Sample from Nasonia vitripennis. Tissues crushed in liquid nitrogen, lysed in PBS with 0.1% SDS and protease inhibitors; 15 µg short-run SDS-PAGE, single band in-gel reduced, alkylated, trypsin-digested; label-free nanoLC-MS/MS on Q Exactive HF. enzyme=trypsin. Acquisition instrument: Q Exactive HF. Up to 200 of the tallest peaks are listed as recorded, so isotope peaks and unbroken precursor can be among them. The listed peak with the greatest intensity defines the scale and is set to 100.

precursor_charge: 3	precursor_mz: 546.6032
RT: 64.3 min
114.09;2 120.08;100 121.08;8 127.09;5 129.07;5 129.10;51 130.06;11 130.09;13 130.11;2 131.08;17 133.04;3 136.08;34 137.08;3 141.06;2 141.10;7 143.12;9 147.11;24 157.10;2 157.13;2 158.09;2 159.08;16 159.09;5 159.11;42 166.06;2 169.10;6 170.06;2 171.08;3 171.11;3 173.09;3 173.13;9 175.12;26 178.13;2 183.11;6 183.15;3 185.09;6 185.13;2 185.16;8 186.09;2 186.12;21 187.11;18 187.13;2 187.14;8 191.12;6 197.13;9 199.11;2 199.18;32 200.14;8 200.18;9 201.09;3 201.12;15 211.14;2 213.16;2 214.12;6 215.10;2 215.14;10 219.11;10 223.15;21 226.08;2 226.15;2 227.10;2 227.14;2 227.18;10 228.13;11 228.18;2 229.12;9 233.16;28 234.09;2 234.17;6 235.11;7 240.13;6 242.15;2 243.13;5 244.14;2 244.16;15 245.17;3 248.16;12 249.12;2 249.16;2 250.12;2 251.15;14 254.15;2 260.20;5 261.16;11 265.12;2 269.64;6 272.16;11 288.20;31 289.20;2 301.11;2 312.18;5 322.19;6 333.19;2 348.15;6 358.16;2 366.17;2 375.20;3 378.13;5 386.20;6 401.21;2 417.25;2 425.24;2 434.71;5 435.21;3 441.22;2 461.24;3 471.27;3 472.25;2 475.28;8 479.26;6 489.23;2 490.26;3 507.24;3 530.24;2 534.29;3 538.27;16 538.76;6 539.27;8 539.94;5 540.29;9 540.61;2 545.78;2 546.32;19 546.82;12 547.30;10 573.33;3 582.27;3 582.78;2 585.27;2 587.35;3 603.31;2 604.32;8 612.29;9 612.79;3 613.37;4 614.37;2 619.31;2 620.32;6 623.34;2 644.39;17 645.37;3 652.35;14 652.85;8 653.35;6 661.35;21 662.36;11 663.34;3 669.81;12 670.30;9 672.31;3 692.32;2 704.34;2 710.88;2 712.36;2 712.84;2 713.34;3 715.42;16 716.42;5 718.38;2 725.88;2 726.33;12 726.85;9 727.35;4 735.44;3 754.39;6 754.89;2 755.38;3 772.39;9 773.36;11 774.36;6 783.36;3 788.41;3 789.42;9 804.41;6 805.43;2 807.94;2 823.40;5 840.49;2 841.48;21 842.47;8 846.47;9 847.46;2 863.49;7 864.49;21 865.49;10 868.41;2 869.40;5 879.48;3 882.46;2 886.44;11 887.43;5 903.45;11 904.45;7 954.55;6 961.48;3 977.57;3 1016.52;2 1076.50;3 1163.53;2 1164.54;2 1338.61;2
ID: SVIDFDDMAGGLNKR [firm]
Chemical formula: C69H112N20O24S; Mass error: -0.1 ppm; Matched intensity: 21%; Bond coverage: 11 of 14; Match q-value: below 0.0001; From protein: Signal recognition particle 54 kDa protein (A0A7M7QI41); Residues: 58-72; Taxon: Nasonia vitripennis; Order taken from the database: S1-V2, G11-L12, N13-K14
Identified fragments: 120.08 (immonium F), 121.08 (immonium F M+1), 158.09 (y1-NH3), 159.11 (a2), 169.10 (b2-H2O), 175.12 (y1), 186.09 (AGG internal), 187.11 (b2), 228.13 (GGL internal), 378.13 (DFD internal), 417.25 (y3), 472.25 (y9-H2O²⁺), 530.24 (y10-NH3²⁺), 538.76 (y10²⁺), 587.35 (y5), 612.29 (y11²⁺), 612.79 (y11²⁺ M+1), 644.39 (y6), 669.81 (y12²⁺), 715.42 (y7), 846.47 (y8), 961.48 (y9), 1076.50 (y10), 1338.61 (y12)